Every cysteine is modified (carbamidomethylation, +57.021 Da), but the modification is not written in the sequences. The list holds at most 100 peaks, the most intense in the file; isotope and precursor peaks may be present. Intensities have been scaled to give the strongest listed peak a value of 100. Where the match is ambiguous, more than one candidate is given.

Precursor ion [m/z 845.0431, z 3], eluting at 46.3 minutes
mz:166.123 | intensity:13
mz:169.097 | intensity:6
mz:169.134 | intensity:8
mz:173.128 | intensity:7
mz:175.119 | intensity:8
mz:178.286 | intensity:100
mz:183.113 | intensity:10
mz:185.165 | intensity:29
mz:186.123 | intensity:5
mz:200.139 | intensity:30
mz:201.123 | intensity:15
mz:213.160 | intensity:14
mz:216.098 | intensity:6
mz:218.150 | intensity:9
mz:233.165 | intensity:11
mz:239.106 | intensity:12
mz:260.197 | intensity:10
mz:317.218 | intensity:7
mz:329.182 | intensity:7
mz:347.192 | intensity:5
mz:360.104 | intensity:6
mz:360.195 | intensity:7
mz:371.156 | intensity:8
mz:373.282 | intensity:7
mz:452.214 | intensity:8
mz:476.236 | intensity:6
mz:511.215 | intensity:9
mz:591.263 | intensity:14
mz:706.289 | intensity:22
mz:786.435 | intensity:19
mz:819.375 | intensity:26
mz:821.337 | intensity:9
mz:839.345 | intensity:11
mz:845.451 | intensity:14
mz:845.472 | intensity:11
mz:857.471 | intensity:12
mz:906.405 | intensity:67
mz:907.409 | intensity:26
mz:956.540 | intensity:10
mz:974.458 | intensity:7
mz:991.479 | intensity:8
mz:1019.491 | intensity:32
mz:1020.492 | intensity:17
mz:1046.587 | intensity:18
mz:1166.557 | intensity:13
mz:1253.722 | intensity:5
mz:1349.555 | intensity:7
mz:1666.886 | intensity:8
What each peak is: 218.15 y2, 347.19 y3, 476.24 y4, 591.26 y5, 706.29 y6, 819.38 y7, 906.41 y8, 1019.49 y9, 1166.56 y10, 213.16 b2, 360.20 b3, 839.35 b7, 200.14 y2-H2O, 201.12 y2-NH3, 329.18 y3-H2O, 821.34 b7-H2O, 1349.56 b13-H2O, 185.17 a2, 169.10 int. PA, 360.10 int. DDE, 371.16 int. PASD, 907.41 y8 isotope, 1020.49 y9 isotope
Best match: LVM[Oxidation]SCMTPASDGTFISIDDEEAK
Match confidence: 0.90
Also possible: LVMSCM[Oxidation]TPASDGTFISIDDEEAK 0.10
These differ only in where the modification sits.
Modified residues: oxidation on M3
Formula: C105H169N25O41S3
Theoretical neutral mass: 2532.1070 Da
Intensity explained: 54%
Bond coverage: 12 of 22
Protein match: NADH-quinone oxidoreductase subunit G (nuoG, Q8XCX2)
Location: 63-85

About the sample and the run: The origin of the sample is Escherichia coli. Experimental condition: run type: fraction series; strain: K12; material: affinity pull-down eluate from cell lysate; genotype: SPA-tagged nusG; treatment: anti-FLAG pull-down, bait NusG; extract: sulfo-SDA crosslinked tryptic peptides, peptide size exclusion fraction; fraction: SEC fraction 07. Proteins were subjected to digestion with trypsin. Source instrument: Orbitrap Fusion Lumos.